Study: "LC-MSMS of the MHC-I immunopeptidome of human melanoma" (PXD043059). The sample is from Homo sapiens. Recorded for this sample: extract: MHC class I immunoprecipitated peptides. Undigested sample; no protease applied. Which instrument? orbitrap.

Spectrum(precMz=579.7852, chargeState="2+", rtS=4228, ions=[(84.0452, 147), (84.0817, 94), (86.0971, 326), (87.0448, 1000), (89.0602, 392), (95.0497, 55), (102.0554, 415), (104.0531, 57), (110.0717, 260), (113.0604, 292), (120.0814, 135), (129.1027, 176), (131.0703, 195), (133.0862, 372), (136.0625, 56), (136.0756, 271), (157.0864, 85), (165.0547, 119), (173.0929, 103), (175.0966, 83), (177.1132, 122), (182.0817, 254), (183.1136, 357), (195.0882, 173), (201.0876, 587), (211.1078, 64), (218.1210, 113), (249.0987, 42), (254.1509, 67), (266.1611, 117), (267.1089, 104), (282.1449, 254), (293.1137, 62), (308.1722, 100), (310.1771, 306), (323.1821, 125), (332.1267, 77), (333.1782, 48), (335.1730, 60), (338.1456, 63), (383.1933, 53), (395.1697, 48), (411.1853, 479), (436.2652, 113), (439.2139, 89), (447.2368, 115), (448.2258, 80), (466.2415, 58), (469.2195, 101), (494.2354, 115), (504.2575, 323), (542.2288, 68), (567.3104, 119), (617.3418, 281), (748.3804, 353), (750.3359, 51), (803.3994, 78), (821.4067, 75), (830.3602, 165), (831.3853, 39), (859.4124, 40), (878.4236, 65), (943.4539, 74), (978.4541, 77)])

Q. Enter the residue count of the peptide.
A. 10 residues.

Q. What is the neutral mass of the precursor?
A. 1157.556 Da, found by subtracting 1.00728 from the m/z and multiplying the difference by 2.

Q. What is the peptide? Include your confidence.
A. [Gln->pyro-Glu]-QVAEMLGHKY (prob. 99%)

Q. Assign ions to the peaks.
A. 411.1853 -> b4 | 102.0554 -> immonium E | 183.1136 -> a2 | 748.3804 -> y6 | 86.0971 -> immonium L/I | 504.2575 -> y4 | 310.1771 -> y2 | 617.3418 -> y5 | 136.0756 -> immonium Y | 110.0717 -> immonium H | 282.1449 -> b3 | 182.0817 -> y1 | 84.0452 -> a1 | 323.1821 -> int(GHK) | 447.2368 -> y3 | 436.2652 -> int(LGHK) | 308.1722 -> int(LGH) | 84.0817 -> immonium K-NH3 | 439.2139 -> y7++ | 332.1267 -> int(AEM) | 542.2288 -> b5 | 254.1509 -> a3 | 211.1078 -> b2 | 104.0531 -> immonium M | 383.1933 -> a4 | 859.4124 -> y7-H2O | 831.3853 -> b8-H2O

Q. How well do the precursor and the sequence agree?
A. Error in ppm: +1.7 (calculated m/z 579.7842).

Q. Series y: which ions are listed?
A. y1, y2, y3, y4, y5, y6 and y7.

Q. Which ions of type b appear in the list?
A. b2, b3, b4 and b5.